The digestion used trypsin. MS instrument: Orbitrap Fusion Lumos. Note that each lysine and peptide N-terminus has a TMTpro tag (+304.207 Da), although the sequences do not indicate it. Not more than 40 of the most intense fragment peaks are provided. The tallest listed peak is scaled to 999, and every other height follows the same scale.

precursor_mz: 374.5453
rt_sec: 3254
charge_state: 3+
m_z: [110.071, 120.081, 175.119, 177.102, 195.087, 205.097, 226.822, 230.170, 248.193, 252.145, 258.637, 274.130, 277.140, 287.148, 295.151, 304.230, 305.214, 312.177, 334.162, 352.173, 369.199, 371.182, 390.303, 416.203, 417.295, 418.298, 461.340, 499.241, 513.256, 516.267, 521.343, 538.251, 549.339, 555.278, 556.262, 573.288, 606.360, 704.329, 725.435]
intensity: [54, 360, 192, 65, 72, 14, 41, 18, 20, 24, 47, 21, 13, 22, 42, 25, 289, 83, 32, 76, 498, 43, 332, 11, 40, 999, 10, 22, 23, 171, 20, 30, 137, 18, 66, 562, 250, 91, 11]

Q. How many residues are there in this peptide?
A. A total of 7 residues.

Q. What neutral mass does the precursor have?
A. 1120.614 Da. Working: subtract the proton mass 1.00728 from the m/z, then multiply by 3.

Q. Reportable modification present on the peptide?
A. No reportable modification.

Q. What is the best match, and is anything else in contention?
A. LMGFGHR
Estimated probability: 0.99

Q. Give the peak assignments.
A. imm. H = 110.071; imm. F = 120.081; y1 = 175.119; internal GF-CO = 177.102; internal GH = 195.087; internal GF = 205.097; y4²⁺ = 258.637; y5²⁺ = 287.148; y2-NH3 = 295.151; whole tag = 305.214; y2 = 312.177; y3-NH3 = 352.173; y3 = 369.199; a1 = 390.303; b1 = 418.298; y4-NH3 = 499.241; y4 = 516.267; a2 = 521.343; b2 = 549.339; y5-NH3 = 556.262; y5 = 573.288; b3 = 606.360; y6 = 704.329

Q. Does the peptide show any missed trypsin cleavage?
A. The peptide contains none.

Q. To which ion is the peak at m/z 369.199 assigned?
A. The signal at m/z 369.199 corresponds to y3, namely the last 3 residues (GHR), charge 1+.

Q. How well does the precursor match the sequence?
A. Computed m/z 374.5452, giving +0.4 ppm error.